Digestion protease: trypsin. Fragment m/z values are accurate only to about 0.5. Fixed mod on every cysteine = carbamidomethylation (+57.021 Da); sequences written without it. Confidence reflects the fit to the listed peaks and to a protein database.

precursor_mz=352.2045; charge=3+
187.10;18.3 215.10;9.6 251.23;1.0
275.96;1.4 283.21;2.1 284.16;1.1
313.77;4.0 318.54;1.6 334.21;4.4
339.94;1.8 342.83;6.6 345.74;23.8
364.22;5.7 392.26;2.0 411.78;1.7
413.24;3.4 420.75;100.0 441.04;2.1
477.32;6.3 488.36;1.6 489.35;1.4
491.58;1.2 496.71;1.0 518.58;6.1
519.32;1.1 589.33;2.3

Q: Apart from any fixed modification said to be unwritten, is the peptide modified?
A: None.

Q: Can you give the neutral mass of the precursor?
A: Result 1053.592 Da; calc: (m/z − 1.00728) × 3.

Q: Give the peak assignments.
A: a2 (187.10); b2 or b4^2 (215.10); y5^2 (313.77); y6^2 (364.22); y7^2 (420.75); b8^2 (441.04); y8^2 (477.32)

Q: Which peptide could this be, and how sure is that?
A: TLITHLSNR
Match confidence: 99%
Other candidates: none in contention

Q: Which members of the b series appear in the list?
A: b8.

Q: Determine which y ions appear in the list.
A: y5, y6, y7 and y8.